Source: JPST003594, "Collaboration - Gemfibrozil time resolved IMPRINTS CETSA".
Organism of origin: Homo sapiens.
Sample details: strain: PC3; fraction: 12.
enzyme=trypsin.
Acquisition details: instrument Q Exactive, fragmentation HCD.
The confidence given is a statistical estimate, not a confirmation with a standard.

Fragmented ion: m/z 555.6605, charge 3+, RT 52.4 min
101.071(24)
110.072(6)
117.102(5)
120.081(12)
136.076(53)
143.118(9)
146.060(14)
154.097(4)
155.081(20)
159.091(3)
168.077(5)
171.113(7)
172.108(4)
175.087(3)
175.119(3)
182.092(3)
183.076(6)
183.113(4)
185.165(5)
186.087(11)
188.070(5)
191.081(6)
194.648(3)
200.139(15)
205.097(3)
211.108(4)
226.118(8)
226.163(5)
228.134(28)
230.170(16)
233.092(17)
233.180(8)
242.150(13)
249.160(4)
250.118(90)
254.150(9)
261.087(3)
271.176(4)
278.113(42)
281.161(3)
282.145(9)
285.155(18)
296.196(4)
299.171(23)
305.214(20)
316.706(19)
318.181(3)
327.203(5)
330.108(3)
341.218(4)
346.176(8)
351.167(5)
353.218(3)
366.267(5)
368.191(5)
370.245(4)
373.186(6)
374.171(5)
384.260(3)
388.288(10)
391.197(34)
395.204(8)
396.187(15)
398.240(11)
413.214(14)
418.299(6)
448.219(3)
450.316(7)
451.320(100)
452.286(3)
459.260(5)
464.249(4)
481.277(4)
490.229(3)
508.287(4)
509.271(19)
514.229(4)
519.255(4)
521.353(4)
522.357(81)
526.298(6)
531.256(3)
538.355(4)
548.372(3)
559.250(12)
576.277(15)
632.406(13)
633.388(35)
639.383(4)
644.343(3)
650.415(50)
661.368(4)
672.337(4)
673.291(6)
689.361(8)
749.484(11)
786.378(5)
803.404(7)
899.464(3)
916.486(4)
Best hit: NYIQGINLVQAK[+304.2071] [99%]
Modified residues: a TMTpro tag on K12; Theoretical neutral mass: 1663.9582 Da; Error: +0.9 ppm; Intensity explained: 67%; Protein match: Large ribosomal subunit protein bL12m (MRPL12, P52815); Species: Homo sapiens; Measured neutral mass: 1663.960 Da
Matched peaks: 451.320 -> y1+, 226.163 -> y1++, 522.357 -> y2+, 650.415 -> y3+, 749.484 -> y4+, 278.113 -> b2+, 391.197 -> b3+, 519.255 -> b4+, 576.277 -> b5+, 689.361 -> b6+, 803.404 -> b7+, 916.486 -> b8+, 632.406 -> y3-H2O+, 633.388 -> y3-NH3+, 261.087 -> b2-NH3+, 373.186 -> b3-H2O+, 374.171 -> b3-NH3+, 559.250 -> b5-NH3+, 672.337 -> b6-NH3+, 786.378 -> b7-NH3+, 899.464 -> b8-NH3+, 250.118 -> a2+, 661.368 -> a6+, 143.118 -> int GI-CO, 171.113 -> int GI, 186.087 -> int QG, 200.139 -> int IN-CO, 228.134 -> int IN, 242.150 -> int IQ, 285.155 -> int GIN, 299.171 -> int IQG, 327.203 -> int NLV, 341.218 -> int INL, 398.240 -> int GINL, 413.214 -> int QGIN, 101.071 -> imm(Q), 136.076 -> imm(Y), 305.214 -> intact tag